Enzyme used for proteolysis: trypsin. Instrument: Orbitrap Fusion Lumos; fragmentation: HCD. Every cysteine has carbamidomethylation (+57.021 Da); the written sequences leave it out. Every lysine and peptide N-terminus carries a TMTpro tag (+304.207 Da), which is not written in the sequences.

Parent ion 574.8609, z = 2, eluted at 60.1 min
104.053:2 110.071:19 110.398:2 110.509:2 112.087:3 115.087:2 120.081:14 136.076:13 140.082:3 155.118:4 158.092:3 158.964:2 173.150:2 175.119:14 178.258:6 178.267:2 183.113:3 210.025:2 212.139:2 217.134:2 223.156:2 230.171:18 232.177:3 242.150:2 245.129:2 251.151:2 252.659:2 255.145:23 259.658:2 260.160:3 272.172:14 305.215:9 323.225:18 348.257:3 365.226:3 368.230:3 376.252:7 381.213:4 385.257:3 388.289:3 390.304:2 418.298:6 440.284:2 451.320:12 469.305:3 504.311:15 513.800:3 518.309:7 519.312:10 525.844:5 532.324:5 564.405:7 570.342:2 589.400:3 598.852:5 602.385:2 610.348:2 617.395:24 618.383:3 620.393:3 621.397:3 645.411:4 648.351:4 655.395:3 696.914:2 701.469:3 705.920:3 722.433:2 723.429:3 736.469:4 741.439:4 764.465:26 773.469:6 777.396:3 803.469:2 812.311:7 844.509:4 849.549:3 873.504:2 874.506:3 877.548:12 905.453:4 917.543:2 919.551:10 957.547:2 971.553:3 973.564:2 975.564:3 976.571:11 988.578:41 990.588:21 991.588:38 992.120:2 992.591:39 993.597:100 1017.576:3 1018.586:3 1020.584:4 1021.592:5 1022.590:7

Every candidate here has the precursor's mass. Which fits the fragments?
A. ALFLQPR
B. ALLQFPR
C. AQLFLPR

(C)

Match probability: 99%
Matched peaks: 764.465 (b4) | 617.395 (b3) | 255.145 (y2-NH3) | 504.311 (b2) | 120.081 (imm(F)) | 272.172 (y2) | 175.119 (y1) | 877.548 (b5) | 305.215 (intact tag) | 376.252 (b1) | 773.469 (y6) | 532.324 (y4) | 736.469 (a4) | 645.411 (y5) | 112.087 (imm(R-NH3)) | 158.092 (y1-NH3) | 385.257 (y3) | 348.257 (a1) | 849.549 (a5) | 368.230 (y3-NH3) | 589.400 (a3)